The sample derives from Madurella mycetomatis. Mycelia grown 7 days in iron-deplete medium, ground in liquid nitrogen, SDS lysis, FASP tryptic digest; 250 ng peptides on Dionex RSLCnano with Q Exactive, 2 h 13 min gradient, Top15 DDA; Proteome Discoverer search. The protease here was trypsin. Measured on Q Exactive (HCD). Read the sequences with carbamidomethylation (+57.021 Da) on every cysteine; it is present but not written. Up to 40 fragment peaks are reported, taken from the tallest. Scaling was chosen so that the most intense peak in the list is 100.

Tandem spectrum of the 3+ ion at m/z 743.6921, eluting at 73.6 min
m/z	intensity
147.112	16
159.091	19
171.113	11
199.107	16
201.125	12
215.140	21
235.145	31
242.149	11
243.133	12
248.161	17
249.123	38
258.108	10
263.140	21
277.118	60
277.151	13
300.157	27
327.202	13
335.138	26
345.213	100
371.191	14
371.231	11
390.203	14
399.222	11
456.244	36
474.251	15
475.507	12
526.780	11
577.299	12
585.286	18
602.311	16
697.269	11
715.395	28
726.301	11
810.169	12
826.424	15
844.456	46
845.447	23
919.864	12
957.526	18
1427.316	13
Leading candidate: FELFGGNASGEYLELQEPTK
Estimated probability: 0.99
Alternatives: none in contention
Chemical formula: C101H149N23O34; Calculated monoisotopic mass: 2228.0637 Da; Error: -4.1 ppm; Matched intensity: 65%; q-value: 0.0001; Organism: Madurella mycetomatis; Order taken from the database: F1-E2, F4-Y12
Fragment ions: 147.11: y1+, 171.11: int(PT-CO), 199.11: int(PT), 215.14: int(EL-CO), 242.15: int(LQ), 243.13: int(EL), 248.16: y2+, 249.12: a2+, 258.11: int(QE), 277.12: b2+, 327.20: y3-H2O+, 345.21: y3+, 371.19: int(ELQ), 390.20: b3+, 456.24: y4-H2O+, 474.25: y4+, 585.29: y5-NH3+, 602.31: y5+, 715.40: y6+, 826.42: y7-H2O+, 844.46: y7+, 957.53: y8+